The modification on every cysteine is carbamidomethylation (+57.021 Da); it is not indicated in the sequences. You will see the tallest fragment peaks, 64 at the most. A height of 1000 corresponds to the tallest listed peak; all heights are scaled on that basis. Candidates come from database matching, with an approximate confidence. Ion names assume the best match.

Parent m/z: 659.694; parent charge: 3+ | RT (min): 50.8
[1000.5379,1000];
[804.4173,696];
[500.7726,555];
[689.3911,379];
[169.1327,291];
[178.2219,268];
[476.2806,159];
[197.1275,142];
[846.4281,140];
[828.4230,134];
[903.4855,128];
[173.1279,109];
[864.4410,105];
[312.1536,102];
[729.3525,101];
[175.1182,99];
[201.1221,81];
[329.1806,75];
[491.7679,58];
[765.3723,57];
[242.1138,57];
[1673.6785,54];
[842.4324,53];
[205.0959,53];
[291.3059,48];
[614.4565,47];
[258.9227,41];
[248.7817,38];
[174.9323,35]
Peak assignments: 1000.5379 -> y10, 804.4173 -> y8, 500.7726 -> y10(2+), 689.3911 -> y7, 169.1327 -> internal-PV-28, 476.2806 -> y4, 197.1275 -> internal-PV, 846.4281 -> b9-18, 903.4855 -> y9, 864.4410 -> b9, 312.1536 -> internal-PVD, 175.1182 -> y1, 329.1806 -> internal-TGAV, 491.7679 -> y10-18(2+), 765.3723 -> b8, 242.1138 -> b3-18
Potential peptides:
- ASTYITGAVIPVDGGVSTIR (0.90)
Theoretical neutral mass: 1976.0579 Da
Matched intensity: 79%
Cleavages seen: 8 of 19
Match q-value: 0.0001
Protein's organism: Mycolicibacterium smegmatis
Observed mass: 1976.060 Da
Residues the ladder does not order: A1-A8, G14-V16, S17-I19

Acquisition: The sample material stems from Mycolicibacterium smegmatis. Experimental condition: material: cells; genotype: ApeB-FLAG; treatment: anhydrotetracycline induction; dose: 10 ng/mL anhydrotetracycline; time: stationary phase (24 h); medium: Middlebrook 7H9 with 0.2% glycerol and 0.05% Tween 80; extract: anti-FLAG immunoprecipitation eluate. The proteins underwent trypsin digestion. How were the spectra acquired? On Orbitrap Fusion Lumos, using HCD.